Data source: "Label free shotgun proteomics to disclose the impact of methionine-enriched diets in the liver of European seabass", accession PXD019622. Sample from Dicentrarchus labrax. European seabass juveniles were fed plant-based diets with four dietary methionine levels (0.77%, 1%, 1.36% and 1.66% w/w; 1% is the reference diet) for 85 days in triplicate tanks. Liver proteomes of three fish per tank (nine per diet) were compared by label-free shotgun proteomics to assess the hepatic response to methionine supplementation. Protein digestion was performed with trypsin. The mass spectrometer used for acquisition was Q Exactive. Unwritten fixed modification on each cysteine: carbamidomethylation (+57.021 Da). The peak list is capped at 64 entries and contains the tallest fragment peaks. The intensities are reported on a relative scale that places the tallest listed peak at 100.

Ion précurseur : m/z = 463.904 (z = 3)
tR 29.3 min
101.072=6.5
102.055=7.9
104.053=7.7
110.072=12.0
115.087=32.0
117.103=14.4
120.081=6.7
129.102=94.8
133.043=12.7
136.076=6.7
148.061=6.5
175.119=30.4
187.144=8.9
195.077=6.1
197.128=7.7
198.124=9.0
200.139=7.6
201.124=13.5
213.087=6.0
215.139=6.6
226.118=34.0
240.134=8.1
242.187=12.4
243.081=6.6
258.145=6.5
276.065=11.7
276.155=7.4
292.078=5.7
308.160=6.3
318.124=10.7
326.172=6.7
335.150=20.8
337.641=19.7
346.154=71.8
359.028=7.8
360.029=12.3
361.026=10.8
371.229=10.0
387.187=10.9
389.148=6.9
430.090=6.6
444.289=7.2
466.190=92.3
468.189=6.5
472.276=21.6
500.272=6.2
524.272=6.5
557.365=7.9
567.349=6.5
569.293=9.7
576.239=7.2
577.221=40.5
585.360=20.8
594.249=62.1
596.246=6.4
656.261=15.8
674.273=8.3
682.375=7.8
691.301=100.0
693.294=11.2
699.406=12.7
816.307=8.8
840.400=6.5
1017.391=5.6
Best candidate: LKETLNPQMCR
Confidence: 98%
Lower-ranked matches: n/a
Calculated monoisotopic mass: 1388.6904 Da | Explained intensity: 64% | Measured neutral mass: 1388.690 Da
Fragment annotation:
101.072=6.5 Imm-Q
102.055=7.9 Imm-E
104.053=7.7 Imm-M
110.072=12.0 ?
115.087=32.0 ?
117.103=14.4 ?
120.081=6.7 ?
129.102=94.8 ?
133.043=12.7 Imm-C(cam)
136.076=6.7 ?
148.061=6.5 ?
175.119=30.4 y(1)
187.144=8.9 TL-CO internal
195.077=6.1 ?
197.128=7.7 TL-H2O internal
198.124=9.0 PQ-CO internal
200.139=7.6 ?
201.124=13.5 ?
213.087=6.0 ?
215.139=6.6 TL internal
226.118=34.0 PQ internal
240.134=8.1 KE-H2O internal
242.187=12.4 b(2)
243.081=6.6 ?
258.145=6.5 KE internal
276.065=11.7 ?
276.155=7.4 ?
292.078=5.7 MC internal
308.160=6.3 ?
318.124=10.7 y(2)-NH3
326.172=6.7 ?
335.150=20.8 y(2)
337.641=19.7 y(5)-NH3^2
346.154=71.8 y(5)^2
359.028=7.8 ?
360.029=12.3 ?
361.026=10.8 ?
371.229=10.0 b(3)
387.187=10.9 ?
389.148=6.9 ?
430.090=6.6 ?
444.289=7.2 ?
466.190=92.3 y(3)
468.189=6.5 ?
472.276=21.6 b(4)
500.272=6.2 ?
524.272=6.5 ?
557.365=7.9 a(5)
567.349=6.5 b(5)-H2O
569.293=9.7 ?
576.239=7.2 y(4)-H2O
577.221=40.5 y(4)-NH3
585.360=20.8 b(5)
594.249=62.1 y(4)
596.246=6.4 ?
656.261=15.8 ?
674.273=8.3 y(5)-NH3
682.375=7.8 b(6)-NH3
691.301=100.0 y(5)
693.294=11.2 ?
699.406=12.7 b(6)
816.307=8.8 ?
840.400=6.5 ?
1017.391=5.6 ?